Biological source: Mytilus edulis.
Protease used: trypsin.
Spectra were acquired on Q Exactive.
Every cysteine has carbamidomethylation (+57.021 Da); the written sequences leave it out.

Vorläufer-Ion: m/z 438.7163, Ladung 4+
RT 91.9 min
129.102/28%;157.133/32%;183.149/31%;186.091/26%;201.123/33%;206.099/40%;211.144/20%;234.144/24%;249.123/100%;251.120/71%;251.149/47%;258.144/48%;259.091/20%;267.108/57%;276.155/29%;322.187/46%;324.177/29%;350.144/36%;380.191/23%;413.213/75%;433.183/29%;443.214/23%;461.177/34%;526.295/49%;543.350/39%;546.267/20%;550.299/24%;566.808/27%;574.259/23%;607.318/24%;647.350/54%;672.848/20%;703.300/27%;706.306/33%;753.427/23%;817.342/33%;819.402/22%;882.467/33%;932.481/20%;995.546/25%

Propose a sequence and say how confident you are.
#1 MFEPDHLENILHEK	0.99

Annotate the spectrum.
  129.10 y1-H2O
  251.12 a2
  258.14 y2-H2O
  276.16 y2
  350.14 internal PDH
  380.19 internal HLE
  413.21 y3
  526.30 y4
  566.81 y9²⁺
  672.85 y11²⁺
  753.43 y6
  882.47 y7
  995.55 y8

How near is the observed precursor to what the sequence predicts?
theoretical_mz=438.7160; error=+0.7 ppm.

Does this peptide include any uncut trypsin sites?
Zero.

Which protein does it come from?
MRPS22 (MEDL_51162, A0A8S3U5S4), residues 129 to 142.

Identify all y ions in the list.
y2, y3, y4, y6, y7, y8, y9 and y11.